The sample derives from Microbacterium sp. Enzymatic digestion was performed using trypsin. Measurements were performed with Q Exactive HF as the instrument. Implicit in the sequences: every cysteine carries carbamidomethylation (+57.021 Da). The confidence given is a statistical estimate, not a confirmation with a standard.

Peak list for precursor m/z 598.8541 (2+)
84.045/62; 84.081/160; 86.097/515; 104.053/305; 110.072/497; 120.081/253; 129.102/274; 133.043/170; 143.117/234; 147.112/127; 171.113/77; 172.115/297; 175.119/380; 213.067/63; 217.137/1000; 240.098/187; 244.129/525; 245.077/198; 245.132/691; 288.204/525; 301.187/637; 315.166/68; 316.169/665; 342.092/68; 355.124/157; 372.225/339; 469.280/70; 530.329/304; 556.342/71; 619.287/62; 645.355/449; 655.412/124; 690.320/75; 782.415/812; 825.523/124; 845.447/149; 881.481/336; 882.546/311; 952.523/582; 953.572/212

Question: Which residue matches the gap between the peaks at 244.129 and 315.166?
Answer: The interval measures 71.037 and matches alanine (A), residue mass 71.037.

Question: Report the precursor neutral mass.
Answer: Neutral mass = 2 × (m/z − 1.00728) = 1195.694 Da.

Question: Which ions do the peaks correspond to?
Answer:
147.112	y(1) +K
301.187	y(3) +PG
372.225	y(4) +A
556.342	y(6) +AI
655.412	y(7) +V
825.523	y(9) +GI
882.546	y(10) +G
953.572	y(11) +A
244.129	b(3) +SGV
315.166	b(4) +A
129.102	y(1)-H2O
84.081	K-NH3 immonium
86.097	L/I immonium

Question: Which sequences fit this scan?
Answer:
#1 SGVAGGIVAIAPGK (confidence 99%)

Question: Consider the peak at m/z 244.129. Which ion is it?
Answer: The peak at m/z 244.129 is the ion b(3), which here means the first 3 residues (SGV), charge 1+.